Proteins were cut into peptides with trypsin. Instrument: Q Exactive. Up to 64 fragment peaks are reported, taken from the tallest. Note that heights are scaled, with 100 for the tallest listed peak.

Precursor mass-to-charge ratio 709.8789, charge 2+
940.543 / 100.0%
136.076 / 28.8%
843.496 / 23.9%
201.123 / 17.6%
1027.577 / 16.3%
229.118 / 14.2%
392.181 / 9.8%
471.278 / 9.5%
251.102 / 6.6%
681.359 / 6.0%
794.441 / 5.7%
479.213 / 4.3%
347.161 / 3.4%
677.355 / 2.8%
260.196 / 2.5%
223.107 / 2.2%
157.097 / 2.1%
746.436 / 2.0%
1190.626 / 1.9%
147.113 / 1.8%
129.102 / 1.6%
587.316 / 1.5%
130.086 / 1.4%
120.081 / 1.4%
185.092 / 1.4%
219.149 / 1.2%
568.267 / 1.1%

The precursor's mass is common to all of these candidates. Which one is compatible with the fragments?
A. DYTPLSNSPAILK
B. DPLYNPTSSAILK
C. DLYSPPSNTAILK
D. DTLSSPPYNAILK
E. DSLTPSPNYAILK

C fits best.

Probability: 0.99
Interpreted peaks:
ion	m/z
y1-H2O+	129.102
y1-NH3+	130.086
Y immonium	136.076
y1+	147.113
int. SP-CO	157.097
int. SP	185.092
a2+	201.123
int. YS-CO	223.107
b2+	229.118
int. YS	251.102
y2+	260.196
b3+	392.181
b4+	479.213
y11-NH3++	587.316
y7+	746.436
y8+	843.496
y9+	940.543
y10+	1027.577